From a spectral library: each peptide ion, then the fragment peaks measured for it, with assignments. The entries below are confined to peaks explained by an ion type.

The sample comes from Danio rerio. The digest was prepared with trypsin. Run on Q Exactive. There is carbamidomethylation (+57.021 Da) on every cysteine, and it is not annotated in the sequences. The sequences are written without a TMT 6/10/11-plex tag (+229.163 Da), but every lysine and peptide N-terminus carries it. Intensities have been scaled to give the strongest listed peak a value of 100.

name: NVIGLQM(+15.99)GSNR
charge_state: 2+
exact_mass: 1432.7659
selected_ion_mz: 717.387
productMz: [112.088, 158.093, 175.119, 230.170, 272.136, 289.162, 316.218, 344.213, 359.168, 415.287, 416.191, 443.282, 556.364, 613.386, 690.298, 708.384, 726.471, 860.404, 973.486]
RelativeIntensity: [6, 8, 20, 100, 6, 2, 6, 30, 3, 14, 3, 23, 13, 15, 7, 6, 7, 7, 6]
annotation: ["immonium R-NH3", "y1-NH3", "y1", "intact tag", "y2-NH3", "y2", "a1", "b1", "y3-NH3", "a2", "y4-NH3", "b2", "b3", "b4", "y6-H2O", "prec-H2O 2+", "b5", "y8-H2O", "y9-H2O"]
Posterior probability: 99%

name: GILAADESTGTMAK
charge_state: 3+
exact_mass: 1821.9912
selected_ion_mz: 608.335
productMz: [102.056, 104.053, 141.066, 143.082, 159.076, 171.076, 187.072, 189.087, 199.072, 217.082, 230.170, 242.114, 245.077, 258.108, 260.125, 287.191, 359.710, 372.281, 376.276, 400.275, 447.313, 485.365, 513.360, 556.402, 578.354, 584.398, 627.440, 655.434, 679.404, 718.412, 736.423, 770.461, 871.511, 899.504, 968.525, 986.537]
RelativeIntensity: [21, 7, 3, 7, 10, 10, 6, 2, 5, 7, 36, 4, 11, 9, 4, 16, 4, 20, 61, 46, 100, 7, 69, 9, 39, 94, 5, 42, 14, 12, 20, 96, 8, 21, 12, 7]
annotation: ["immonium E", "immonium M", "internal-TG-H2O", "internal-AA", "internal-TG", "internal-ST-H2O", "internal-AD", "internal-ST", "internal-ES-H2O", "internal-ES", "intact tag", "internal-TGT-H2O", "internal-DE", "internal-AAD", "internal-TGT", "b1", "y5-H2O 2+", "a2", "y1", "b2", "y2", "a3", "b3", "a4", "y3", "b4", "a5", "b5", "y4", "y5-H2O", "y5", "b6", "a7", "b7", "b8-H2O", "b8"]
Posterior probability: 99%